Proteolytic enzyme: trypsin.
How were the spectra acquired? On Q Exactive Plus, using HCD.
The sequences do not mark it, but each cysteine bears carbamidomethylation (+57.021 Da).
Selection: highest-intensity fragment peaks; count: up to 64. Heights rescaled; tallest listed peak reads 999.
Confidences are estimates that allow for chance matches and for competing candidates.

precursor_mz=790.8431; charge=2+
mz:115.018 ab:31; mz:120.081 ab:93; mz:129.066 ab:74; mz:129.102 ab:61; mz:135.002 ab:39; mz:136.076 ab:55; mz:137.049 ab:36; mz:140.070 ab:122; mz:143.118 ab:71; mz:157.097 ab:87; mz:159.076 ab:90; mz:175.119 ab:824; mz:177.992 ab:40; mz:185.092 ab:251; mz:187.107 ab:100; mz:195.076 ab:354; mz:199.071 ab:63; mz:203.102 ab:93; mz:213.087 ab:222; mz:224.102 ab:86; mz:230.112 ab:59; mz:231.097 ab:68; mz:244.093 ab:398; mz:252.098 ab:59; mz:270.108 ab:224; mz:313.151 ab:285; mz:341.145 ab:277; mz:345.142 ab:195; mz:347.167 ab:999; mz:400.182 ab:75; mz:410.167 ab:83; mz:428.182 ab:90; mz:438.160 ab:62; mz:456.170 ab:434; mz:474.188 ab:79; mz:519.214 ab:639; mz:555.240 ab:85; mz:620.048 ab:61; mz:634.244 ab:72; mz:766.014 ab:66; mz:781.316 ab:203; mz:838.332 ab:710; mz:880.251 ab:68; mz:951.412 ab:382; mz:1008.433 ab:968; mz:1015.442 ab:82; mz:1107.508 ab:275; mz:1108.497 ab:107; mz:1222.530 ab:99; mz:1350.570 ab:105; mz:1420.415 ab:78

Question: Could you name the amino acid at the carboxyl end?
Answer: R (arginine).

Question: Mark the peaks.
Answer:
imm. F	120.08
int. GA	129.07
int. VG-CO	129.10
int. VG	157.10
int. TG	159.08
y1	175.12
a2	203.10
b2-H2O	213.09
int. TGA	230.11
b2	231.10
int. GAD	244.09
b3-H2O	270.11
b4-H2O	341.15
int. TGAD	345.14
y3	347.17
b5-H2O	456.17
b5	474.19
y5	519.21
b6-H2O	555.24
y6	634.24
y7	781.32
y8	838.33
y9	951.41
y10	1008.43
y11	1107.51
y12	1222.53
y14	1350.57

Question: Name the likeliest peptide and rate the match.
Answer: ETGADVGLGFDGDGDR (99%)

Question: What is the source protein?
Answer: Phosphoglucomutase (LMG27198_27410, A0A9W6GVF2, Methylocystis echinoides), residues 249 to 264.

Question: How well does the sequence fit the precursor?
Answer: A theoretical m/z of 790.8448 puts the error at -2.1 ppm.

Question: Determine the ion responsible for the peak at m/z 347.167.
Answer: Peak m/z 347.167 -> y3: the last 3 residues (GDR), charge 1+.

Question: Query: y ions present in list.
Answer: y1, y3, y5, y6, y7, y8, y9, y10, y11, y12 and y14.